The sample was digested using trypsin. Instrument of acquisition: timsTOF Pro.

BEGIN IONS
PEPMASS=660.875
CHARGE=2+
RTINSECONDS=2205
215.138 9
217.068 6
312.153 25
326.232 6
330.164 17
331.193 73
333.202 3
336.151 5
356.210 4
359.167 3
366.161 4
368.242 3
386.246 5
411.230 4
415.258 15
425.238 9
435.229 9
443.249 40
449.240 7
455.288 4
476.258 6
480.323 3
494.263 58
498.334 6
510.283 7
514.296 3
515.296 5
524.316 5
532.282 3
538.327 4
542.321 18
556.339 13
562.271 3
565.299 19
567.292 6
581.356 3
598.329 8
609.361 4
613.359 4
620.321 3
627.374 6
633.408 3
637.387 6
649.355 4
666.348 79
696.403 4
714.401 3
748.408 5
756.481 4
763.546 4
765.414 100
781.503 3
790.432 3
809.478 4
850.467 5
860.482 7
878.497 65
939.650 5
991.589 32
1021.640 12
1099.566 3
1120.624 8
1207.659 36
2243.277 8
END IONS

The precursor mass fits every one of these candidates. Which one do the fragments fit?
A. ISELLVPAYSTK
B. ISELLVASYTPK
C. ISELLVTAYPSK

C

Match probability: 99%
Marked peaks:
y3	331.193
y4	494.263
y5	565.299
y6	666.348
y7	765.414
y8	878.497
y9	991.589
y10	1120.624
y11	1207.659
b3	330.164
b4	443.249
b5	556.339
y4-H2O	476.258
y8-H2O	860.482
b3-H2O	312.153
b4-H2O	425.238
b5-H2O	538.327
b6-H2O	637.387
b8-H2O	809.478
a4	415.258
int(ELLV)	455.288